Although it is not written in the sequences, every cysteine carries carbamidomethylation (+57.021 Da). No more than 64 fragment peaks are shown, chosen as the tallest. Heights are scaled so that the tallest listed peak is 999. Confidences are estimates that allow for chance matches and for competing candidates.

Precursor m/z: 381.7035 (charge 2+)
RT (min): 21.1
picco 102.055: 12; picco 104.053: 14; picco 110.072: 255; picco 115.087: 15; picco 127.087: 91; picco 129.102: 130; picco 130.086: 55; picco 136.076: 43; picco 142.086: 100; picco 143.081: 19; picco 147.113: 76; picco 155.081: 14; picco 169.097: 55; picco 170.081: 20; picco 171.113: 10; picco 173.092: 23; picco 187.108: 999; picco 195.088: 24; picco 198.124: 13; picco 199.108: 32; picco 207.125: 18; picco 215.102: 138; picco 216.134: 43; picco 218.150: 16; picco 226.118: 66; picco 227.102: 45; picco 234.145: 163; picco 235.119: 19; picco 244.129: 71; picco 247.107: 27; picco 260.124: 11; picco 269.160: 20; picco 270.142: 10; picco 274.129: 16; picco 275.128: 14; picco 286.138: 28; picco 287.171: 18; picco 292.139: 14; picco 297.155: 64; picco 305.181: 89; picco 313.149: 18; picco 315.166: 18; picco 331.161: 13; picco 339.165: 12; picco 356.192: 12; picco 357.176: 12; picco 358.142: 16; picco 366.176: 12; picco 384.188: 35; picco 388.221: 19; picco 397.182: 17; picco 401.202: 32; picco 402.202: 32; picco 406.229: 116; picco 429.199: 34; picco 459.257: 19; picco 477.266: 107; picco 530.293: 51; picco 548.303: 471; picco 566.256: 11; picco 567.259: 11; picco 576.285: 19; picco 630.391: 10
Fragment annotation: y1 +K (147.11), y2 +S (234.15), y3 +A (305.18), y4 +T (406.23), y5 +A (477.27), y6 +A (548.30), b2 +DV (215.10), b3 +A (286.14), b4 +A (357.18), y1-H2O (129.10), y1-NH3 (130.09), y2-H2O (216.13), y3-H2O (287.17), y4-H2O (388.22), y5-H2O (459.26), y6-H2O (530.29), b4-H2O (339.17), a2 (187.11), AA-CO internal (115.09), AA internal (143.08), AT-H2O internal (155.08), VA internal (171.11), AT internal (173.09), AAT-H2O internal (226.12), AAT internal (244.13), TAS internal (260.12), AATA internal (315.17), ATAS internal (331.16)
Call: DVAATASK
Confidence: firm
Elemental formula: C31H55N9O13 | Calculated mass: 761.3919 Da | Precursor error: +0.7 ppm | Protein: Transport and Golgi organization protein 1 homolog (MIA3, Q5JRA6) | Protein's organism: Homo sapiens

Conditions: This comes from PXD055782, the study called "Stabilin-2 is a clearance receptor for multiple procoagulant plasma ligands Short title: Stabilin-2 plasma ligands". Sample origin: Homo sapiens. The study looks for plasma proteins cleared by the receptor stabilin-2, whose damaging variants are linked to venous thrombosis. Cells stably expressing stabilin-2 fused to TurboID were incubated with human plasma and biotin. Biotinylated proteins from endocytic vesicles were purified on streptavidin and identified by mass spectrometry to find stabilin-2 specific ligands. Recorded for this sample: material: cultured cells incubated with human plasma; treatment: human plasma and biotin (TurboID proximity labeling); extract: streptavidin pull-down of biotinylated proteins. Peptides were produced with trypsin as the protease. Peptides were fragmented with HCD and the spectra were recorded on Q Exactive.